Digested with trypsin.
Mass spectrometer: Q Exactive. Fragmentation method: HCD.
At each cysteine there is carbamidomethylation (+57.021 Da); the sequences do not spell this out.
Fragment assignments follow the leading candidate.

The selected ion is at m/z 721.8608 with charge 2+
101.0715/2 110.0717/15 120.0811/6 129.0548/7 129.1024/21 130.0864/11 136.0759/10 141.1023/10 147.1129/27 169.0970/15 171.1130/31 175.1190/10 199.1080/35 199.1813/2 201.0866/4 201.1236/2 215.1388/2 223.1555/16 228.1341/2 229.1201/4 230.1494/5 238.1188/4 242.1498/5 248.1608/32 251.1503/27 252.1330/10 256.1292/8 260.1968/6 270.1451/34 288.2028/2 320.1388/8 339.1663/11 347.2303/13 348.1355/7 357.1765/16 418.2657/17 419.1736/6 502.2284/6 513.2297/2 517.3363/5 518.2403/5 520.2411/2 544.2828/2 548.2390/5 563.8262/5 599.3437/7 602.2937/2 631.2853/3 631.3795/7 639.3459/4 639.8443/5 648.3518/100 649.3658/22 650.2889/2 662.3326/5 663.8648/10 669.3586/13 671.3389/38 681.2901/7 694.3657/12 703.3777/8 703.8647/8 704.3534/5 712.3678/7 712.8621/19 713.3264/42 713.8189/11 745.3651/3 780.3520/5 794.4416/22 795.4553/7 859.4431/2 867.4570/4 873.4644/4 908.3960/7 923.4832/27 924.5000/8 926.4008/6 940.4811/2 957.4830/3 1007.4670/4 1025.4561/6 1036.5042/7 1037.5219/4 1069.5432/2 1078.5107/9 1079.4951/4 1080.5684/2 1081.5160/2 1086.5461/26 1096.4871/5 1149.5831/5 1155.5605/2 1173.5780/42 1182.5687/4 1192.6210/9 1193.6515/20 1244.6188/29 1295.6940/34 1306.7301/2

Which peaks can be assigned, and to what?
{"y10": 1173.58, "y12^2+": 671.34, "b2": 199.11, "b3": 270.15, "y2": 248.16, "a2": 171.11, "y11": 1244.62, "y8": 923.48, "y1": 147.11, "y9": 1086.55, "y7": 794.44, "y1-H2O": 129.10, "precursor-H2O^2+": 712.86, "y4": 418.27, "b4": 357.18, "internal PA": 169.10, "y3": 347.23, "y1-NH3": 130.09, "b4-H2O": 339.17, "internal PA-CO": 141.10, "immonium Y": 136.08, "b3-H2O": 252.13, "internal PAS": 256.13, "y6": 631.38, "b5-H2O": 502.23, "b9": 1025.46, "y12-H2O^2+": 662.33, "a3": 242.15, "y2-H2O": 230.15, "y5": 517.34, "internal PASYE": 548.24, "b10": 1096.49, "internal PAS-H2O": 238.12, "y10-H2O": 1155.56, "internal VT": 201.12, "b5": 520.24}

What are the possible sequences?
- TPASYEYNVAVTK	99%

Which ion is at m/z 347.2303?
Peak m/z 347.2303 -> y3: the last 3 residues (VTK), charge 1+.

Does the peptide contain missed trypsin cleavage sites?
The peptide contains none.

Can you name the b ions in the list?
b2, b3, b4, b5, b9 and b10.